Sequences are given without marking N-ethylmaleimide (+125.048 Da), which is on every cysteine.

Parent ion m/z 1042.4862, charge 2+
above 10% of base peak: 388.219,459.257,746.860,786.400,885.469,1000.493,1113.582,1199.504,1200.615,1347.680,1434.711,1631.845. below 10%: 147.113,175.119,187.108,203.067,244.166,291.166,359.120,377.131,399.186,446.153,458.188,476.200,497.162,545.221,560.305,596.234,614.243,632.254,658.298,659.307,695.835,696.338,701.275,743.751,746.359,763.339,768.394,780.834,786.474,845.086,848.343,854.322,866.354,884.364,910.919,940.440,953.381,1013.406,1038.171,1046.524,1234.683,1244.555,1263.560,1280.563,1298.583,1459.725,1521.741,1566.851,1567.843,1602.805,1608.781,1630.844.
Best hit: VSSDSSSSFSIDVPETAPSGK
P(correct): 99%
Modified residues: none | Formula: C87H138N22O37 | Theoretical neutral mass: 2082.9593 Da | Error: -0.7 ppm | Bond coverage: 15 of 20 | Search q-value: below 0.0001 | Measured neutral mass: 2082.958 Da | Residues whose order the peaks leave open: V1-S2, S3-S5, P14-E15, S19-G20
Fragment annotation:
  147.113 y1+
  187.108 b2+
  203.067 int SD
  291.166 y3+
  377.131 int SSDS
  388.219 y4+
  399.186 int PETA
  458.188 b5-H2O+
  459.257 y5+
  476.200 b5+
  545.221 b6-H2O+
  560.305 y6+
  632.254 b7-H2O+
  768.394 y8-H2O+
  786.400 y8+
  866.354 b9-H2O+
  884.364 b9+
  885.469 y9+
  940.440 y19-H2O++
  953.381 b10-H2O+
  1000.493 y10+
  1113.582 y11+
  1199.504 b12+
  1200.615 y12+
  1280.563 b13-H2O+
  1298.583 b13+
  1347.680 y13+
  1434.711 y14+
  1521.741 y15+
  1608.781 y16+

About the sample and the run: The sample was obtained from Drosophila melanogaster. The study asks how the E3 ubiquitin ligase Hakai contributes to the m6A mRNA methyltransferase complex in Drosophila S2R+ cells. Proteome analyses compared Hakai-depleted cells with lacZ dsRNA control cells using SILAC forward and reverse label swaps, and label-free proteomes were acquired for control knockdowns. The sample: strain: S2R+; material: cells; genotype: control knockdown (lacZ dsRNA). Digested with trypsin. These are HCD spectra acquired on Q Exactive Plus.